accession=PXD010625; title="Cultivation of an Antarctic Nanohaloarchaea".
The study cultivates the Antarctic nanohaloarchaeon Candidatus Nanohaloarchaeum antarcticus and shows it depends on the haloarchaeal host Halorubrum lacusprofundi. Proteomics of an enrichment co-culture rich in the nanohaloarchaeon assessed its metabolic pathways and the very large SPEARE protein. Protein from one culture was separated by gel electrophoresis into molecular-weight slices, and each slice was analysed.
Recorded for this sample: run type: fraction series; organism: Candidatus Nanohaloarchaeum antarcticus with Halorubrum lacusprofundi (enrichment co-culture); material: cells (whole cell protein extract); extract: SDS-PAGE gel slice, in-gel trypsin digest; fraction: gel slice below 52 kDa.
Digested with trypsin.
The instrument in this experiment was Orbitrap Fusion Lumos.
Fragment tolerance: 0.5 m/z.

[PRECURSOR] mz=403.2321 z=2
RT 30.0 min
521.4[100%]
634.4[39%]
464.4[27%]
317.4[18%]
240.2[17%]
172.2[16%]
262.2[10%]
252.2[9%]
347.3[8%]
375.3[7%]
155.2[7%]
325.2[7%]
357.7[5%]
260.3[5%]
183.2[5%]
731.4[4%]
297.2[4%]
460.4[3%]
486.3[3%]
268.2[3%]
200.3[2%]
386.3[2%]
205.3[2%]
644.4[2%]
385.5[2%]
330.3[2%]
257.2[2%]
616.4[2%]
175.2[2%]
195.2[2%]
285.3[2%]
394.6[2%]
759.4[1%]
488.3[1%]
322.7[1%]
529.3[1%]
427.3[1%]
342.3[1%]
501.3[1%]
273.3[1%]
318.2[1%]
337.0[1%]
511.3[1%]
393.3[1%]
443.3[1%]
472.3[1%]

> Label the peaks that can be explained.
mz,ion
260.3,y2 +LK
317.4,y3 +G
464.4,y4 +F
521.4,y5 +G
634.4,y6 +I
172.2,b2 +GN
731.4,y7-17
155.2,b2-17
268.2,b3-17
325.2,b4-17

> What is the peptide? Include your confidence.
1) GNIGFGLK (99%)

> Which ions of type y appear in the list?
y2, y3, y4, y5 and y6.

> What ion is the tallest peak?
mz=521.4; ion=y5; description=the last 5 residues (GFGLK), charge 1+

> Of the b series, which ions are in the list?
b2.

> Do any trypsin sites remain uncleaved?
No site was missed.